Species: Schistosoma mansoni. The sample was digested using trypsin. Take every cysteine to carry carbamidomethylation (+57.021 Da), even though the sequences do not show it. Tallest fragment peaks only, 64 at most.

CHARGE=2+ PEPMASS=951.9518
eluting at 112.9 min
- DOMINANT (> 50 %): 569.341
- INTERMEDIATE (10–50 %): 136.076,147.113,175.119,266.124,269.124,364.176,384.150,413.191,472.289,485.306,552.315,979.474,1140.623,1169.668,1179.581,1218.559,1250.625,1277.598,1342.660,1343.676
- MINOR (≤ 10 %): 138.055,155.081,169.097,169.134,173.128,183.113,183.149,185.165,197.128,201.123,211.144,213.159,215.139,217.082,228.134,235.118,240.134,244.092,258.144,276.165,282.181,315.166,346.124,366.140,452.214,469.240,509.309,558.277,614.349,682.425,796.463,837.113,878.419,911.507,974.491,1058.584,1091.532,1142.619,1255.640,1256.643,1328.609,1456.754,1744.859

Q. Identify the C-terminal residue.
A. R (arginine).

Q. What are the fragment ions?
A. 155.081: b2 | 175.119: y1 | 269.124: b3 | 276.165: y2 | 366.140: b4-18 | 384.150: b4 | 472.289: y4 | 552.315: y5-17 | 569.341: y5 | 682.425: y6 | 796.463: y7 | 1140.623: y10-64 | 1255.640: y11-64 | 1256.643: y11-64 iso1

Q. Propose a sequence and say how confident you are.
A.
1) PGNDLSDM[+15.9949]FNNIPPVTR	confident, 99%